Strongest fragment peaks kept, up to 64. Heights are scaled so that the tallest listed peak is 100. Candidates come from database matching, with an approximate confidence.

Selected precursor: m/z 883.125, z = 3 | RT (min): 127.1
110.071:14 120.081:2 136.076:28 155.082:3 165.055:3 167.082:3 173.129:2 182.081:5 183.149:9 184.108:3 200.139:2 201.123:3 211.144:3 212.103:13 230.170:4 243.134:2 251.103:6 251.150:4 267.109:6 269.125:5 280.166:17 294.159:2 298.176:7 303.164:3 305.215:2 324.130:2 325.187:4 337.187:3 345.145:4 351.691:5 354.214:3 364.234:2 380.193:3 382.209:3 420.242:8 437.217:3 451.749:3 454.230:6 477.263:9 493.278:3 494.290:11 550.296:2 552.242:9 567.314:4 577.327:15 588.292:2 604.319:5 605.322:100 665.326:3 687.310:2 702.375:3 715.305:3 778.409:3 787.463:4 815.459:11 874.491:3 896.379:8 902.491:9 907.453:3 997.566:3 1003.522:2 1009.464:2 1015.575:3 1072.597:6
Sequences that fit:
#1 (+304.21)-DGQPLSLGPNIEIIHEGLDYY [0.99]
Mods: a TMTpro tag on the N-terminus | Elemental formula: C114[13C]7H184N26[15N]2O38 | Calculated monoisotopic mass: 2646.3502 Da | Intensity explained: 81% | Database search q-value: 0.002 | Protein match: Titin (TTN, Q8WZ42) | Location: 32758-32778 | Observed mass: 2646.353 Da | Specificity: one end was not made by the enzyme | Stretches of unproven order: P9-I13, H15-D19
Ions assigned:
ion	m/z
Imm-H	110.071
Imm-Y	136.076
internal-GP	155.082
internal-LS-28	173.129
y_1	182.081
internal-PL-28	183.149
internal-PN-28	184.108
internal-LS	201.123
internal-PL	211.144
internal-PN	212.103
internal-IE	243.134
internal-IH	251.150
internal-HE	267.109
internal-GPN	269.125
internal-PLS-18	280.166
internal-PLS	298.176
intact tag	305.215
internal-HEG	324.130
internal-PNI	325.187
y_2	345.145
internal-IIH	364.234
internal-IHE	380.193
internal-LGPN	382.209
b_1	420.242
internal-IHEG	437.217
internal-PNIE	454.230
b_2	477.263
internal-EIIH	493.278
internal-PNIEI	567.314
a_3	577.327
b_3-17	588.292
b_3	605.322
b_4	702.375
a_5	787.463
b_5	815.459
a_6	874.491
y_7	896.379
b_6	902.491
b_7-18	997.566
y_8	1009.464
b_7	1015.575
b_8	1072.597

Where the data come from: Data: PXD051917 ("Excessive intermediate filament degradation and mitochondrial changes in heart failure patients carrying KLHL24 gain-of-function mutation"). Sample origin: Homo sapiens. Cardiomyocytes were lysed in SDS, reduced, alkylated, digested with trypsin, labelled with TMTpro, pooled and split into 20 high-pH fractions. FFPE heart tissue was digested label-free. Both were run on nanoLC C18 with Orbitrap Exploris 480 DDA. Cleavage enzyme: trypsin. The instrument in this experiment was Orbitrap Exploris 480; ions were fragmented by HCD.